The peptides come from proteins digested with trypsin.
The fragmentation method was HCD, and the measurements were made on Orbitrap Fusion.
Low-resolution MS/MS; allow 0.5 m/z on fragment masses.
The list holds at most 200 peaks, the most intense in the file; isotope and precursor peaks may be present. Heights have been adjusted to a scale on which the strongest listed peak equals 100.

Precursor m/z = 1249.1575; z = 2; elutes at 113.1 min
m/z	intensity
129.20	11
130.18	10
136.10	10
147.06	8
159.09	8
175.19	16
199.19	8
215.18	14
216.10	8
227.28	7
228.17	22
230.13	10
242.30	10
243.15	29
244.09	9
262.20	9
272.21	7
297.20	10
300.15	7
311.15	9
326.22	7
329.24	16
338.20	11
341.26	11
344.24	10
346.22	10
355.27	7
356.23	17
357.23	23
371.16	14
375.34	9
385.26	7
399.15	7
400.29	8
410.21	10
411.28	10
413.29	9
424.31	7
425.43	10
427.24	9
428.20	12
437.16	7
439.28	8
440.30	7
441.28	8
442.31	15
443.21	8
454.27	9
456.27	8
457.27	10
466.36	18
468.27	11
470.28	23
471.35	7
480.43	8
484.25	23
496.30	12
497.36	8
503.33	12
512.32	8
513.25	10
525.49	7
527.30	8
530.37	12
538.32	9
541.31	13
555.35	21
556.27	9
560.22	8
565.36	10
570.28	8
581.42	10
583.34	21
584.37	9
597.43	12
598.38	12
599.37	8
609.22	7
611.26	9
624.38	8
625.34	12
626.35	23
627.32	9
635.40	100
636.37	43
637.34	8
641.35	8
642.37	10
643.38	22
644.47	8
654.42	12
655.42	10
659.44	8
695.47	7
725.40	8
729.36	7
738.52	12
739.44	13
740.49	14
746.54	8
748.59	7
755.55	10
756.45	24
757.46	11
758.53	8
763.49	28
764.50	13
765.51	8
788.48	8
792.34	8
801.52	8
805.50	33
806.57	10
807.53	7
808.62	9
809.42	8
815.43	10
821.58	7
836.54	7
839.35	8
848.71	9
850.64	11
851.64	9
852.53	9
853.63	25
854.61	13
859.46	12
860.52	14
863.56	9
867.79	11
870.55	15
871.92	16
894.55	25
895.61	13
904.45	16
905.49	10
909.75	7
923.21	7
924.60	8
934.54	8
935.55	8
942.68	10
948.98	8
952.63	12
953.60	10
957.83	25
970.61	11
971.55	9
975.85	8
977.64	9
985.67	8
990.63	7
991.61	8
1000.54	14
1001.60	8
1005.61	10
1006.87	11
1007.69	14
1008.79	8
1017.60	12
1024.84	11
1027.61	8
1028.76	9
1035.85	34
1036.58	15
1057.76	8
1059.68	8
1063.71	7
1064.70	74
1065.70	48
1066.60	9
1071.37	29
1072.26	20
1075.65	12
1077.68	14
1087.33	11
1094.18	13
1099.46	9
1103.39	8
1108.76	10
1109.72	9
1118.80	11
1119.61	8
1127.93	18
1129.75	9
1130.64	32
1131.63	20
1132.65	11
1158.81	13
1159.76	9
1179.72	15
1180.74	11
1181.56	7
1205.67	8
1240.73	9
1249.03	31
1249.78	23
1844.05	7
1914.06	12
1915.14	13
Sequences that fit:
1. ELLAGVATNTAYLDGLMKPYLSR with an M+1 precursor (outside chance, 30%)
2. ELLAGVATN[Deamidated]TAYLDGLMKPYLSR (outside chance, 25%)
3. something unlisted (uncertain, 45%)
Peak assignments (top candidate): 136.10 immonium Y, 175.19 y1, 215.18 a2, 243.15 b2, 262.20 y2, 338.20 b3-H2O, 356.23 b3, 357.23 y3-H2O, 375.34 y3, 427.24 b4, 466.36 b5-H2O, 484.25 b5, 538.32 y4, 555.35 a6, 565.36 b6-H2O, 583.34 b6, 584.37 b6 isotope, 635.40 y5, 636.37 y5 isotope, 654.42 b7, 755.55 b8, 763.49 y6, 764.50 y6 isotope, 805.50 y14-H2O++, 894.55 y7, 895.61 y7 isotope, 952.63 b10-H2O, 970.61 b10, 971.55 b10 isotope, 990.63 y8-NH3, 1007.69 y8, 1008.79 y8 isotope, 1035.85 y19++, 1064.70 y9, 1065.70 y9 isotope, 1179.72 y10, 1180.74 y10 isotope, 1844.05 b18-H2O, 1914.06 y17, 1915.14 y17 isotope